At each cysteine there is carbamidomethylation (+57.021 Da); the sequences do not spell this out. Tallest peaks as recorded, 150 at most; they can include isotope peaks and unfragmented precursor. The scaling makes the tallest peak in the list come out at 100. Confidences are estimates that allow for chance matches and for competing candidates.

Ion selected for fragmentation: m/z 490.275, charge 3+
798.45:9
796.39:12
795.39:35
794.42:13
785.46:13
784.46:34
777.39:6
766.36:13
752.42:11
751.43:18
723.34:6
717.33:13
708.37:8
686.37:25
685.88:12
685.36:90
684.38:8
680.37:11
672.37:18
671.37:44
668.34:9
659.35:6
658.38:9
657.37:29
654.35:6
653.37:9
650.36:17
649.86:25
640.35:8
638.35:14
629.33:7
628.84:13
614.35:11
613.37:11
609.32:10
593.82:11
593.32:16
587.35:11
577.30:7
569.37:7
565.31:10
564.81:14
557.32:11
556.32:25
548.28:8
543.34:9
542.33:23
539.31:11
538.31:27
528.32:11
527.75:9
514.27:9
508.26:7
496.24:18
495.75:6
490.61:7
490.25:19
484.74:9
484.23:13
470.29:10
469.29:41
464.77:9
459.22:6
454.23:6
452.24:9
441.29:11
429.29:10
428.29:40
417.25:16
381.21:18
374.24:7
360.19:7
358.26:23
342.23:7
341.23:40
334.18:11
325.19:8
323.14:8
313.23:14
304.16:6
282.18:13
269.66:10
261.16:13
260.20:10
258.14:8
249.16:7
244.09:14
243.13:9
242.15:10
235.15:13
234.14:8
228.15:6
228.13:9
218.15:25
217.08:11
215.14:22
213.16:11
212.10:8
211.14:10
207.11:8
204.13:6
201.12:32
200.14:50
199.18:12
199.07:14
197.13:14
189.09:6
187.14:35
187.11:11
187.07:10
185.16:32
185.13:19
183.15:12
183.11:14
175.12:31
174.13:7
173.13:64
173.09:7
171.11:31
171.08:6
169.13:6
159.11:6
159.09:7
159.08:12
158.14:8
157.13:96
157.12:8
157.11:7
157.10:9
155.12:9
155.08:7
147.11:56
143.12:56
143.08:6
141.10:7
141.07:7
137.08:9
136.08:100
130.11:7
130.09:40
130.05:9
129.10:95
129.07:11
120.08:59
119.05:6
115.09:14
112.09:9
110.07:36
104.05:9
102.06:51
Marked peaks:
102.06  imm. E
112.09  imm. R-NH3
129.10  y1-H2O
130.09  y1-NH3
130.11  y1-H2O isotope
147.11  y1
200.14  y2-H2O
201.12  y2-NH3
218.15  y2
228.15  b2
235.15  b4++
269.66  b5-H2O++
282.18  internal PLA
313.23  a3
325.19  internal NPL
334.18  b6-H2O++
341.23  b3
342.23  b3 isotope
428.29  y4
429.29  y4 isotope
441.29  a4
454.23  internal IENP
469.29  b4
470.29  b4 isotope
528.32  a5
538.31  b5-H2O
542.33  y5
556.32  b5
557.32  b5 isotope
654.35  y6-NH3
657.37  a6
658.38  a6 isotope
668.34  b6-NH3
671.37  y6
672.37  y6 isotope
685.36  b6
686.37  b6 isotope
784.46  y7
785.46  y7 isotope
798.45  b7
Rank 1: RAIQSEIENPLAK
Certainty: firm
Formula: C63H109N19O21
Calculated monoisotopic mass: 1467.8045 Da
Share of listed intensity explained: 38%
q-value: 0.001
Neutral mass: 1467.803 Da

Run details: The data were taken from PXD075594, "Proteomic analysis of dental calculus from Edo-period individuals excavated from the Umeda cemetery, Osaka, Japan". Conditions of this sample: organism: Homo sapiens; material: dental calculus (archaeological). Cleaved with trypsin. Run on Q Exactive Plus, fragmented with HCD.